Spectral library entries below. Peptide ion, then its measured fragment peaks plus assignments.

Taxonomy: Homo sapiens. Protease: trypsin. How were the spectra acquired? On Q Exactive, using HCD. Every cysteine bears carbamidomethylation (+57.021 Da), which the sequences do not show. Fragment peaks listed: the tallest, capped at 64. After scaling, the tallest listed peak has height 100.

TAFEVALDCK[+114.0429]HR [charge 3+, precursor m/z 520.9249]
{101.0717, 17} {102.0557, 7}(E immonium) {110.0721, 14}(H immonium) {120.0814, 90}(F immonium) {127.0872, 4} {129.1028, 13}
{130.0869, 5} {136.0762, 12} {141.1025, 5} {143.1183, 10}(internal VA-CO) {145.0977, 100}(a2) {157.1339, 11}(internal AL-CO)
{167.0559, 6} {167.0931, 8} {171.1134, 10}(internal VA) {173.0925, 42}(b2) {175.1193, 26}(y1) {183.1134, 6}
{185.1289, 4}(internal AL) {189.1600, 5} {191.1185, 11}(internal AF-CO) {199.1811, 17} {200.1395, 5} {201.1240, 11}(internal EV-CO)
{217.8693, 14} {219.1131, 9}(internal AF) {227.1763, 7} {229.1194, 7}(internal EV) {232.1405, 7} {235.1082, 12}
{249.1240, 30}(internal FE-CO) {277.1190, 48}(internal FE) {299.0627, 15} {300.1549, 7}(internal EVA) {301.0593, 16} {312.1783, 11}(y2)
{348.1557, 5}(internal AFE) {354.2145, 6} {357.6788, 9}(y4++) {371.2417, 12} {376.1885, 14}(internal FEV) {381.6989, 9}
{390.2127, 8} {415.1910, 10}(y5++) {417.0354, 5} {446.7541, 5} {471.7335, 16}(y6++) {492.7737, 5}
{507.2528, 29}(y7++) {551.2881, 5} {554.3181, 7}(y3) {556.7868, 19}(y8++) {571.3226, 8} {586.8038, 4}
{612.3038, 7}(y9-H2O++) {621.3091, 8}(y9++) {642.3589, 20} {660.3398, 5} {694.8432, 10}(y10++) {714.3499, 19}(y4)
{755.4435, 5} {829.3755, 27}(y5) {942.4589, 17}(y6) {1013.4951, 17}(y7)
Assignment confidence: 0.99

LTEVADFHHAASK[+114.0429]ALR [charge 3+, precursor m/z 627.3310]
{101.0716, 11} {102.0557, 20}(E immonium) {110.0720, 100}(H immonium) {115.0871, 17}(internal AA-CO) {120.0815, 55}(F immonium) {125.1079, 9}
{129.1029, 23} {130.0866, 18} {131.1183, 14} {136.0760, 21} {141.0663, 16} {141.1027, 9}
{142.1231, 40} {143.0819, 13}(internal AA) {143.1182, 15} {147.1134, 20} {152.1076, 19} {157.0975, 10}
{169.1340, 14} {173.1286, 12} {175.1195, 47}(y1) {183.1494, 15} {185.0923, 16} {187.0715, 9}(internal AD)
{187.1446, 72}(a2) {197.1289, 54}(b2-H2O) {201.1236, 30}(internal EV-CO) {203.1031, 30}(internal TE-CO) {211.1442, 12} {215.1395, 44}(b2)
{218.4659, 36} {219.1495, 9} {229.1186, 13}(internal EV) {231.0980, 24}(internal TE) {242.1501, 9} {271.1412, 8}
{274.1880, 17} {275.1256, 8}(internal HH) {285.1346, 11}(internal FH) {326.1722, 28}(b3-H2O) {344.1822, 13}(b3) {389.2508, 10}
{484.2762, 34}(y8++) {502.3359, 9} {534.8258, 12} {535.3275, 12} {552.8059, 31}(y9++) {580.3074, 13}
{584.3139, 10} {584.8148, 10} {617.3632, 9} {683.8530, 16}(y11++) {684.3595, 16}(y11++ isotope) {688.4120, 14}(y5)
{719.3729, 71}(y12++) {759.4499, 29}(y6) {768.9087, 51}(y13++) {773.4100, 10} {824.4243, 38}(y14-H2O++) {830.4860, 58}(y7)
{833.4293, 68}(y14++) {883.9544, 44}(y15++) {967.5466, 77}(y8) {1104.6011, 17}(y9)
Assignment confidence: 0.99